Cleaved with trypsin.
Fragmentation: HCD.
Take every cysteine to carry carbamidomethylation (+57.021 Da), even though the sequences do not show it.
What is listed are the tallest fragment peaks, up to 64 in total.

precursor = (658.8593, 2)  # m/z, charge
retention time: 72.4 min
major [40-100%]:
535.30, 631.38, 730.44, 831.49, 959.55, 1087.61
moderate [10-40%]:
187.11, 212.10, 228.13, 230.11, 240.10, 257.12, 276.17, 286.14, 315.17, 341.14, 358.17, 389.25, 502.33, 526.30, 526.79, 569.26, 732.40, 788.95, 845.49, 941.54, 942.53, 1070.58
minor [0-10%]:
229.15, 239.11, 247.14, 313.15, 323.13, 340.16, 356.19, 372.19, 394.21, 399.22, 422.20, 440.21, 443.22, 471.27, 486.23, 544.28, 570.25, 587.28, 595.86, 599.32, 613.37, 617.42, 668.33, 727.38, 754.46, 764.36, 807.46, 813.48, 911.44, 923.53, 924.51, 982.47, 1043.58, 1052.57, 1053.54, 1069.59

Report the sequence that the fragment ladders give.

The precursor, m/z 658.8593 with charge state 2+, has neutral mass 1315.704 Da.

y series | from C-terminus | start H2O + H+ (19.018):
y2 276.17: +257.15 = tentatively E + K, or R + T, order unknown
y3 389.25: +113.08 = L/I
y4 502.33: +113.08 = L/I
y5 631.38: +129.05 = E
y6 730.44: +99.06 = V
y7 831.49: +101.05 = T
y8 959.55: +128.06 = Q
y9 1087.61: +128.06 = Q
Step from the last y ion to MH+: 229.10 = tentatively Q + T, order unknown

In the b series, reading runs from the N-terminus and begins at a proton (1.007):
b2 230.11: +229.10 = tentatively Q + T, order unknown
b3 358.17: +128.06 = Q
b4 486.23: +128.06 = Q
b5 587.28: +101.05 = T

Reading, N- to C-terminus: [229.10]QQTVELL[257.15] (unresolved stretches are given as masses). L stands for leucine or isoleucine, which have the same mass.

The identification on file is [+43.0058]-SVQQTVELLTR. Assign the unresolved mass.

229.10 = [+43.0058]-SV (calculated 229.106)
257.15 = TR (calculated 257.149)
Total: 1315.710 Da calculated, 1315.704 Da from the precursor.

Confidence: very high, 99%
Assignments: 831.49 y7 | 959.55 y8 | 631.38 y5 | 730.44 y6 | 535.30 y9-H2O^2 | 1087.61 y9 | 212.10 b2-H2O | 276.17 y2 | 502.33 y4 | 228.13 internal VQ | 389.25 y3 | 1070.58 y9-NH3 | 942.53 y8-NH3 | 257.12 internal QQ | 941.54 y8-H2O | 569.26 b5-H2O | 230.11 b2 | 358.17 b3 | 341.14 b3-NH3 | 668.33 b6-H2O | 587.28 b5 | 486.23 b4 | 1069.59 y9-H2O | 471.27 y8-H2O^2 | 911.44 b8-NH3 | 356.19 internal VQQ | 813.48 y7-H2O | 613.37 y5-H2O | 340.16 b3-H2O | 570.25 b5-NH3